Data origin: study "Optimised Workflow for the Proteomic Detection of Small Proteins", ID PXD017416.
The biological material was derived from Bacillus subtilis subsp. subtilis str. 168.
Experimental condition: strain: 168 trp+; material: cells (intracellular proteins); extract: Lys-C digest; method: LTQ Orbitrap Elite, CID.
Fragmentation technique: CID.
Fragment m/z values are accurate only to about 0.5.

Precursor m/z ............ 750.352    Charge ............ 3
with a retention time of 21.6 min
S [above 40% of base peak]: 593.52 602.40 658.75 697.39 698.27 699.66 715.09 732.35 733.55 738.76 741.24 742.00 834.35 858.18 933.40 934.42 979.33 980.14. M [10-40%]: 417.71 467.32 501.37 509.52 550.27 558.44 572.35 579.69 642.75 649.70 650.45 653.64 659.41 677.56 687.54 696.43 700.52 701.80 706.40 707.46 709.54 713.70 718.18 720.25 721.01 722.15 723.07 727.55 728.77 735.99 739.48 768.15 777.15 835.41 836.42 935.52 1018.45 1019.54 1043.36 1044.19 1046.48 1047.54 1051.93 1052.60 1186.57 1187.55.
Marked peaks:
- 834.35: y7
- 933.40: y8
- 697.39: y6
- 602.40: b10²⁺
- 979.33: y17²⁺
- 858.18: y15²⁺
- 934.42: y8 iso1
- 698.27: y6 iso1
- 658.75: b11²⁺ or b17³⁺
- 835.41: y7 iso1
- 1046.48: y9
- 550.27: y5
- 417.71: y7²⁺
- 467.32: y8²⁺
- 777.15: b13²⁺
- 1047.54: y9 iso1
- 1051.93: b18²⁺ or y18-H2O²⁺
- 1018.45: b8-NH3
Peptide: QYNETRENPAIVHFC[Carbamidomethyl]GGEK (probable)
Share of listed intensity explained: 36%; Cleavages seen: 7 of 18; Taxon: Bacillus subtilis; Neutral mass: 2248.034 Da